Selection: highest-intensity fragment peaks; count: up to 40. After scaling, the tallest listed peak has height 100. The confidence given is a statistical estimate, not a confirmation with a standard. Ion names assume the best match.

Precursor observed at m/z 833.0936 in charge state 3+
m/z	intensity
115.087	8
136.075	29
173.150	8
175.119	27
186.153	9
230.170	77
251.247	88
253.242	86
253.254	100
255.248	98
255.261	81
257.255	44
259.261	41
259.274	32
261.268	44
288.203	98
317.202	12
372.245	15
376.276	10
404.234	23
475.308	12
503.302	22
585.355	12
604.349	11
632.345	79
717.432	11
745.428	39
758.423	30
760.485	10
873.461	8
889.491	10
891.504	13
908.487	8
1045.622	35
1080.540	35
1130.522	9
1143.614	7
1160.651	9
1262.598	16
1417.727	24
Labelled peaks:
y1 175.119
y2 288.203
y4 760.485
y7 1045.622
y8 1160.651
y10 1417.727
b1 317.202
b2 404.234
b3 503.302
b4 632.345
b5 745.428
b6 908.487
b8 1080.540
y8-NH3 1143.614
a3 475.308
a4 604.349
a5 717.432
imm Y 136.075
cleaved tag 230.170
Call: [TMT6plex]-SSVELYGDPC[Carbamidomethyl]N[Deamidated]GLDK[TMT6plex]DLR [high]
Modifications: a TMT 6/10/11-plex tag on the N-terminus, carbamidomethylation on C10, deamidation on N11 and a TMT 6/10/11-plex tag on K15
Share of listed intensity explained: 43%
Cleavages seen: 12 of 17
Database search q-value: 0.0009
Protein: C-type lectin domain-containing protein (MGAL_10B036601, A0A8B6CIV9)
Position in protein: 309-326
Species: Mytilus galloprovincialis
Observed mass: 2496.259 Da
Stretches of unproven order: G7-D8, P9-C10, G12-D14, K15-D16

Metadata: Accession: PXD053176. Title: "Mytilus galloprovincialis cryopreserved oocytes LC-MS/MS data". The sample was obtained from Mytilus galloprovincialis. Experimental condition: material: oocytes; multiplexed conditions: seawater control, DMSO 1.5 M, ethylene glycol 1.5 M, each cryoprotectant with flash freezing or monitored slow freezing; fraction: 3. enzyme=trypsin. The experiment used LTQ Orbitrap Elite as its mass spectrometer.